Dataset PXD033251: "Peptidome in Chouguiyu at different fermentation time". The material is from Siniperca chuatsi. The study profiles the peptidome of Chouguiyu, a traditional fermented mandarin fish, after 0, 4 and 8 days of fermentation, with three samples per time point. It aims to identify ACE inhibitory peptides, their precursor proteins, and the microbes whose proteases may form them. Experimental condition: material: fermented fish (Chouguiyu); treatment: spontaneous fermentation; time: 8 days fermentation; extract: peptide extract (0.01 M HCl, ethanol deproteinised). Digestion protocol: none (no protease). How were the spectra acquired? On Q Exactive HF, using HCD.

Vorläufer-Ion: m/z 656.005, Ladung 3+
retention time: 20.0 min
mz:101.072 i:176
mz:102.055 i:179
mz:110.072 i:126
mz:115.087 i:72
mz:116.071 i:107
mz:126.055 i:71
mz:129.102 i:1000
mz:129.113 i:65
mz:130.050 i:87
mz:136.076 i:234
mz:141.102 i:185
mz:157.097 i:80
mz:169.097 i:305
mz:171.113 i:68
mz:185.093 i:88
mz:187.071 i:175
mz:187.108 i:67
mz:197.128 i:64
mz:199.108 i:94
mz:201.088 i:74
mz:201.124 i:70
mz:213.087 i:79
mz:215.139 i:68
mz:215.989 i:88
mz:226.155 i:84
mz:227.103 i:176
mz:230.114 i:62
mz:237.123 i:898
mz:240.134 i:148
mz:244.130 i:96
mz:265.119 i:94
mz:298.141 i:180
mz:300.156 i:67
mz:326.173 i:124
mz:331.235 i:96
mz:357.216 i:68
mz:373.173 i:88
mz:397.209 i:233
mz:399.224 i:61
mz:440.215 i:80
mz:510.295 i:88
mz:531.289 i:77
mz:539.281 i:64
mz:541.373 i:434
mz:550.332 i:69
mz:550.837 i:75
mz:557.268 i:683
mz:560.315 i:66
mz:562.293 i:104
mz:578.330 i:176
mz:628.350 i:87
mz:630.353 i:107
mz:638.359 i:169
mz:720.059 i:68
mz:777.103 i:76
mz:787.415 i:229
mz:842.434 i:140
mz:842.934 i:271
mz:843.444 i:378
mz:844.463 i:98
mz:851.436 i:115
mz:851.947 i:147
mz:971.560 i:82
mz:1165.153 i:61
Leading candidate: TYQTEEDKKNVVRLQD
Match probability: 90%
Modifications: none | Formula: C83H136N24O31 | Calculated mass: 1964.9803 Da | Share of listed intensity explained: 29% | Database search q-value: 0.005
Ion assignments: 101.072 -> imm. Q, 102.055 -> imm. E, 129.113 -> imm. R, 136.076 -> imm. Y, 237.123 -> a2, 265.119 -> b2, 373.173 -> int(EDK), 531.289 -> y4, 550.332 -> y9++, 550.837 -> y9++ isotope, 630.353 -> y5, 787.415 -> y13++, 842.434 -> y14-H2O++, 842.934 -> y14-NH3++, 851.436 -> y14++, 971.560 -> y8